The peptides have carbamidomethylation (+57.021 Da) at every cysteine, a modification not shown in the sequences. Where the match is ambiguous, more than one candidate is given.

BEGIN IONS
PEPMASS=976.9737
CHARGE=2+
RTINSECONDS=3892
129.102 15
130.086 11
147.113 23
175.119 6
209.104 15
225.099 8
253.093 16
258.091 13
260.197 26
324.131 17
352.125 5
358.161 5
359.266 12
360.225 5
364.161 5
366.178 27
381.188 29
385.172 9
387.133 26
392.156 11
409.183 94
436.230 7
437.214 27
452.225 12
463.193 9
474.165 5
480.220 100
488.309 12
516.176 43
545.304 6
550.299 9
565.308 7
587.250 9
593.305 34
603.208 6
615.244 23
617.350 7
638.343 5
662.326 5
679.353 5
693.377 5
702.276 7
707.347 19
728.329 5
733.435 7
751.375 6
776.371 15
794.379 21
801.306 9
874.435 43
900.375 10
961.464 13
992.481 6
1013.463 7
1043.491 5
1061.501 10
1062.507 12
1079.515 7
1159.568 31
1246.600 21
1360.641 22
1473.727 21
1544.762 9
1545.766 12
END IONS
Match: [Carbamyl]-LDHALNSPTSPCEEVIK
Certainty: confident, 99%
Also possible: none in contention
Modified residues: carbamylation on the N-terminus
Precursor mass error: +1.0 ppm
Matched intensity: 83%
Bond coverage: 13 of 16
From protein: Phytanoyl-CoA hydroxylase-interacting protein-like (PHYHIPL, Q96FC7)
Precursor neutral mass: 1951.933 Da
Residues the ladder does not order: L1-H3, P11-C12
Labelled peaks:
- y1, 147.113
- y2, 260.197
- y3, 359.266
- y4, 488.309
- y5, 617.350
- y7, 874.435
- y8, 961.464
- y9, 1062.507
- y10, 1159.568
- y11, 1246.600
- y12, 1360.641
- y13, 1473.727
- y14, 1544.762
- b3, 409.183
- b4, 480.220
- b5, 593.305
- b6, 707.347
- b7, 794.379
- b9, 992.481
- b10, 1079.515
- y1-NH3, 130.086
- b7-H2O, 776.371
- b8-H2O^2, 437.214
- b10-H2O, 1061.501
- a1, 129.102
- a3, 381.188
- a4, 452.225
- a5, 565.308
- a6, 679.353
- int. HA, 209.104
- int. DH-CO, 225.099
- int. DH, 253.093
- int. PC, 258.091
- int. DHA, 324.131
- int. EEV, 358.161
- int. PCE, 387.133
- int. HALN, 436.230
- int. SPCE, 474.165
- int. PCEE, 516.176
- int. PCEEV, 615.244
- int. PCEEVI, 728.329
- y14 isotope, 1545.766

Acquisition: Taxon: Homo sapiens. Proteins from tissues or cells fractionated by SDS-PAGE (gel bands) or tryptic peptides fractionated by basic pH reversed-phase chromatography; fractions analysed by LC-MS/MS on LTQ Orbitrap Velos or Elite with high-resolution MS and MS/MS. Digestion of the proteins employed trypsin. These are HCD spectra.